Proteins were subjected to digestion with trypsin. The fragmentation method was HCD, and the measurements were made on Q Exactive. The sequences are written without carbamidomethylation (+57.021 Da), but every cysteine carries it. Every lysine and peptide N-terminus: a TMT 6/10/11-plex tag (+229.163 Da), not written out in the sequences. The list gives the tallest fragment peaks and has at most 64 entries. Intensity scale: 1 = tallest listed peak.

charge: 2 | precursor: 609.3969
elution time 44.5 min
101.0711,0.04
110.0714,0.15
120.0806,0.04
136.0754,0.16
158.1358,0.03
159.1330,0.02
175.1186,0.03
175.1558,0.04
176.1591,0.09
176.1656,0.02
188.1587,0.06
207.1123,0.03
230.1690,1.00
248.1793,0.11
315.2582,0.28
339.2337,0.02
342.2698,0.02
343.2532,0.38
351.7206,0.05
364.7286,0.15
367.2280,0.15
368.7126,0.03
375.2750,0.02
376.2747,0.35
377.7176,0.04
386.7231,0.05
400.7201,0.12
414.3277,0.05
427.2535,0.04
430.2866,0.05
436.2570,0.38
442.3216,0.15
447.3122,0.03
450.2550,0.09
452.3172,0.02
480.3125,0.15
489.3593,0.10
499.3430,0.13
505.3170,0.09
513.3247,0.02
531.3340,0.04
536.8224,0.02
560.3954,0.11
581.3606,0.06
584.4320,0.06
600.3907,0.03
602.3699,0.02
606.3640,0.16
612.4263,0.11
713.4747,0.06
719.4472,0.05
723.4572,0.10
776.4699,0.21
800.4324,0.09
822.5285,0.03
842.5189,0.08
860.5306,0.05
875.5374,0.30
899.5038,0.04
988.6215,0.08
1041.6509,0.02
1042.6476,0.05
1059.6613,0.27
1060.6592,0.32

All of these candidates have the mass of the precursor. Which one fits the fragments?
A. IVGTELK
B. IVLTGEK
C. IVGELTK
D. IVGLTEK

The answer is D, IVGLTEK. Tally of matched b and y ions: 10 for A, 8 for B, 8 for C and 12 for D.

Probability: 0.90
Competing matches: LVGLTEK 0.10
Fragment assignments (top candidate): 230.1690 -> cleaved tag | 315.2582 -> a_1 | 343.2532 -> b_1 | 376.2747 -> y_1 | 414.3277 -> a_2 | 442.3216 -> b_2 | 499.3430 -> b_3 | 505.3170 -> y_2 | 584.4320 -> a_4 | 600.3907 -> precursor-H2O++ | 606.3640 -> y_3 | 612.4263 -> b_4 | 713.4747 -> b_5 | 719.4472 -> y_4 | 776.4699 -> y_5 | 842.5189 -> b_6 | 875.5374 -> y_6